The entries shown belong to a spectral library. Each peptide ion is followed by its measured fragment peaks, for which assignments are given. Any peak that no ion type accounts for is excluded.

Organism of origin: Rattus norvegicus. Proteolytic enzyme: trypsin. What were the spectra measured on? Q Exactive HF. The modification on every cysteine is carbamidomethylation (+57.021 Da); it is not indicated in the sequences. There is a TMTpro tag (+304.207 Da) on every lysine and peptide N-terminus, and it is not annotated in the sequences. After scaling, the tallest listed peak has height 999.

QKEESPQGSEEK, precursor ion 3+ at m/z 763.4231
305.214 66 cleaved tag
433.272 53 b1
451.319 110 y1
580.362 84 y2
709.405 45 y3
796.437 63 y4
853.457 183 y5
854.952 23 b10++
964.497 20 y6-NH3
966.621 27 a3
981.518 39 y6
994.617 66 b3
1060.556 20 y7-H2O
1078.569 173 y7
1095.666 49 a4
1123.658 203 b4
1165.600 95 y8
1182.697 79 a5
1192.681 33 b5-H2O
1210.691 225 b5
1294.643 27 y9
1407.807 43 a7
1423.687 35 y10
1435.802 135 b7
1492.824 49 b8
1579.857 29 b9
1855.981 66 y11
2288.253 999 precursor
Reliability: 99%